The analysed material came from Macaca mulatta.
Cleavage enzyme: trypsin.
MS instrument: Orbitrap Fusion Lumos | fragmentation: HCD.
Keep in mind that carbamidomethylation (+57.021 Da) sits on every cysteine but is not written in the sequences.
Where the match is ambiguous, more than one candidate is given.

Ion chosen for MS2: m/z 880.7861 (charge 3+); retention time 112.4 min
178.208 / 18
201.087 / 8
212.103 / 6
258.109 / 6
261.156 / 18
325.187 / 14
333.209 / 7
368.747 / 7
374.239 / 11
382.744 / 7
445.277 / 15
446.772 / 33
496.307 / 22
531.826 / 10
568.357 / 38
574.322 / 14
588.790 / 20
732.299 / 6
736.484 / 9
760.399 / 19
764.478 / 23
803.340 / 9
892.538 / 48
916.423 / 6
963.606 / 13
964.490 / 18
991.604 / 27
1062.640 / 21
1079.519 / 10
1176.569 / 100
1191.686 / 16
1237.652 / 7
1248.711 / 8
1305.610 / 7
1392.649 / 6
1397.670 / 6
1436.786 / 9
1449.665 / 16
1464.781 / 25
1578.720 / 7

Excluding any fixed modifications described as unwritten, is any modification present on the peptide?
None to report.

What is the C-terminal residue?
Lysine, symbol K.

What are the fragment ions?
* 201.09 = int. AE
* 258.11 = int. AEG
* 261.16 = y3+
* 325.19 = int. QPV
* 333.21 = b6++
* 374.24 = y4+
* 382.74 = b7++
* 445.28 = y5+
* 446.77 = b8++
* 496.31 = b9++
* 531.83 = b10++
* 568.36 = b5+
* 574.32 = y6+
* 588.79 = y11++
* 732.30 = int. PDGFWE
* 736.48 = a7+
* 760.40 = y7+
* 764.48 = b7+
* 892.54 = b8+
* 963.61 = a9+
* 964.49 = y9+
* 991.60 = b9+
* 1062.64 = b10+
* 1079.52 = y10+
* 1176.57 = y11+
* 1191.69 = b11+
* 1248.71 = b12+
* 1305.61 = y12+
* 1392.65 = y13+
* 1436.79 = a14+
* 1449.67 = y14+
* 1464.78 = b14+
* 1578.72 = y15+

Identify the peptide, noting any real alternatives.
1. VLRAQPVQVAEGSEPDGFWEALGGK [very strong]

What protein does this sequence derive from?
Gelsolin (GSN, F7HP21), residues 651 to 675 (not unique: other genes encoding it, 1).

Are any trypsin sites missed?
The sequence shows 1: after R3.

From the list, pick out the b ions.
b5, b6, b7, b8, b9, b10, b11, b12 and b14.